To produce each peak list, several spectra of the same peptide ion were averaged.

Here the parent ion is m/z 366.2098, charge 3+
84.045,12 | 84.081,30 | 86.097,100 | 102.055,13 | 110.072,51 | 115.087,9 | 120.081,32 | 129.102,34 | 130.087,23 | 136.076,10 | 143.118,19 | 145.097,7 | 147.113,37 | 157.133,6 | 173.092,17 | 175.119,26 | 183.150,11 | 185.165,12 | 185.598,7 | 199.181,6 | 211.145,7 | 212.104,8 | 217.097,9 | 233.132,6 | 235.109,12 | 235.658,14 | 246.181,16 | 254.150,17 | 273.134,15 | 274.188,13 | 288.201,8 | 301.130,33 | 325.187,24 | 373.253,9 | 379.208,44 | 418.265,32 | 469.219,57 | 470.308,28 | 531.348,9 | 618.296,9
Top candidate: HYPAPITAVK
Confidence: secure
Modifications: none; Formula: C52H81N13O13; Calculated mass: 1095.6077 Da; Matched intensity: 60%; Organism: Escherichia coli; Order taken from the database: H1-Y2, P3-A4, T7-A8
Ion assignments: immonium K-NH3 at 84.081, immonium L/I at 86.097, immonium H at 110.072, y1-H2O at 129.102, y1-NH3 at 130.087, immonium Y at 136.076, int TA-CO at 145.097, y1 at 147.113, int TA at 173.092, int PI-CO at 183.150, int PI at 211.145, b4 2+ at 235.109, y2 at 246.181, a2 at 273.134, b2 at 301.130, y4 at 418.265, b4 at 469.219, y5 at 531.348

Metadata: This one is from Escherichia coli. Note that fragmentation was by HCD.